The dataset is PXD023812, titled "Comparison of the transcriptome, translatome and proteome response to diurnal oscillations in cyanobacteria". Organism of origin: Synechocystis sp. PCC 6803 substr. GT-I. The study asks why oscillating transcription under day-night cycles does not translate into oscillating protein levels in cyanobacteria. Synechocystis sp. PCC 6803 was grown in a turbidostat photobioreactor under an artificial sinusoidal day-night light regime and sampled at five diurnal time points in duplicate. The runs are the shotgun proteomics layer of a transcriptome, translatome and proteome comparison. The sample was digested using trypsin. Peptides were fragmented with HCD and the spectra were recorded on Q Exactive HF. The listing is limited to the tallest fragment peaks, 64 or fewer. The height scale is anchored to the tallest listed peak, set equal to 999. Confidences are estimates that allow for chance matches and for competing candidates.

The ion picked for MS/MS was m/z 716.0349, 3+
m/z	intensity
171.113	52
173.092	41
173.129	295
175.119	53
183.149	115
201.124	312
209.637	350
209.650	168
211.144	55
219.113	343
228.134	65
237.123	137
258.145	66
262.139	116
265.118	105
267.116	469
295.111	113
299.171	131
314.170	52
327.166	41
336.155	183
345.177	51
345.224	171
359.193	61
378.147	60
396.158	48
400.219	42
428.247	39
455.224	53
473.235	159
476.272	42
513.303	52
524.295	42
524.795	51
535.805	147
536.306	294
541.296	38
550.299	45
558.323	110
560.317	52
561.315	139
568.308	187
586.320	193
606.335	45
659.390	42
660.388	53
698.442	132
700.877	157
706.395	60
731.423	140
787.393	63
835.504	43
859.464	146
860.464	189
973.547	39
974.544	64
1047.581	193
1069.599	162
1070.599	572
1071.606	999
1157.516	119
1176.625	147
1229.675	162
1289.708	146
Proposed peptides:
1. YMTYAVQIEPDHPILIDK	90%
PTMs: none; Chemical formula: C99H152N22O29S; Error: +0.6 ppm; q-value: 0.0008; From protein: Carbamoyl phosphate synthase large chain (carB, Q55756); Location: 744-761; Protein's organism: Synechocystis sp.
Annotation: 262.139 (y2) | 267.116 (a2) | 295.111 (b2) | 378.147 (b3-H2O) | 396.158 (b3) | 524.295 (y9++) | 524.795 (y9++ M+1) | 698.442 (y6) | 700.877 (y12-NH3++) | 835.504 (y7) | 1047.581 (y9) | 1176.625 (y10) | 1289.708 (y11)